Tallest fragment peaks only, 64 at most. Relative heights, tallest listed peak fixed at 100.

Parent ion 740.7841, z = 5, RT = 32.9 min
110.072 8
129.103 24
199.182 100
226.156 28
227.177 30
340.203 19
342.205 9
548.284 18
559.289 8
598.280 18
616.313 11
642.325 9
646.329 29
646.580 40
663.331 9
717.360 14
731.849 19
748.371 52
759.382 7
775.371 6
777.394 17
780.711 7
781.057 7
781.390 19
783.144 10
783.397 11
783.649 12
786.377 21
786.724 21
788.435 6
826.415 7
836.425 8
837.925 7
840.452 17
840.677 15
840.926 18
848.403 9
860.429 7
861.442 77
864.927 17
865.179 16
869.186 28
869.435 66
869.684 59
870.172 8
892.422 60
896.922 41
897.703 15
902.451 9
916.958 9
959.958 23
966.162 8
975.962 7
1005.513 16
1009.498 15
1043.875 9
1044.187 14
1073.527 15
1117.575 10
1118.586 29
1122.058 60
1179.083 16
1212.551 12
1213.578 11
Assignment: LLDGTAPHVVDPKNPGAVDEIVHLGDHWNEEGLR
Match probability: 90%
Molecular formula: C163H251N47O52 | Calculated mass: 3698.8441 Da | Matched intensity: 47% | Backbone bonds with an ion: 16 of 33 | From protein: Uncharacterized protein (SAMN02745219_02629, A0A1M6JJZ0) | Protein positions: 87-120 | Observed mass: 3698.884 Da | Specificity: one end was not made by the enzyme
Assignments:
110.07 → H immonium
199.18 → a2+
226.16 → internal PK
227.18 → b2+
340.20 → internal PKN
342.21 → b3+
548.28 → internal PHVVD
663.33 → y11++
717.36 → y6+
731.85 → y12++
748.37 → y20+++
781.39 → y13++
786.38 → y21+++
837.93 → y14++
861.44 → y23+++
902.45 → y15++
959.96 → y16++
1009.50 → y17++
1043.88 → y28+++
1073.53 → y19++
1118.59 → b11+
1122.06 → y20++
1179.08 → y21++
1212.55 → y10+

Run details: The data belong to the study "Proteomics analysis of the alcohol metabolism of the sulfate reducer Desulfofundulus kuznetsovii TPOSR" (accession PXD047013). Biological source: Desulfofundulus sp. TPOSR. The sample: strain: TPOSR (DSM 110707); genome: GCF_011393055.1; material: cells; treatment: methanol (20 mM) as electron donor; time: mid-exponential phase. Protein cleavage by trypsin. The peptide ions were fragmented by HCD; the mass spectrometer was Orbitrap Exploris 480.